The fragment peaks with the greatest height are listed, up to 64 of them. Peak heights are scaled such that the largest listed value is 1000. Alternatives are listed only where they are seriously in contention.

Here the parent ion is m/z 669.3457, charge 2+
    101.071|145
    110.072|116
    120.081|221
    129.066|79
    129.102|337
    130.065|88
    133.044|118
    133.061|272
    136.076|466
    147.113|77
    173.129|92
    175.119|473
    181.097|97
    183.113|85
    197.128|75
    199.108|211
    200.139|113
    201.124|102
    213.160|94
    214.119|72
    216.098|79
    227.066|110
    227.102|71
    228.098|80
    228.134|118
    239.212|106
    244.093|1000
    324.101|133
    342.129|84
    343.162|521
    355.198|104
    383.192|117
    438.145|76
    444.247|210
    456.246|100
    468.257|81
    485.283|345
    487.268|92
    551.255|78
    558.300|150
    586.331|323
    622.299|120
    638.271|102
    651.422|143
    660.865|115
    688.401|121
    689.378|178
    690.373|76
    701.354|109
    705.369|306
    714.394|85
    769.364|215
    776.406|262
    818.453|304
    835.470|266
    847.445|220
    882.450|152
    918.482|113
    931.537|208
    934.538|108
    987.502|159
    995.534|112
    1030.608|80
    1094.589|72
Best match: DQVLLFAAM[Oxidation]ASR, probability 99%
Mods: oxidation on M9; Elemental formula: C58H96N16O18S; Monoisotopic mass: 1336.6809 Da; Error: -3.0 ppm; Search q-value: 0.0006
Assignments: 101.071: Q immonium | 120.081: F immonium | 175.119: y1 | 216.098: a2 | 227.066: b2-17 | 244.093: b2 | 343.162: b3 | 456.246: b4 | 551.255: y5 | 558.300: y6-64 | 622.299: y6 | 705.369: y7-64 | 769.364: y7 | 818.453: y8-64 | 882.450: y8 | 931.537: y9-64 | 987.502: b9-18 | 995.534: y9 | 1030.608: y10-64

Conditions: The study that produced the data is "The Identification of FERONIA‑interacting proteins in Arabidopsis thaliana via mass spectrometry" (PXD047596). Sample species: Arabidopsis thaliana. The study aims to identify proteins that interact with the receptor-like kinase FERONIA in Arabidopsis thaliana. Proteins were immunoprecipitated from FER-GFP transgenic plants and compared with a GFP control pull-down by mass spectrometry. Proteins were cut into peptides with trypsin. The spectra come from Q Exactive HF-X, and fragmentation was by HCD.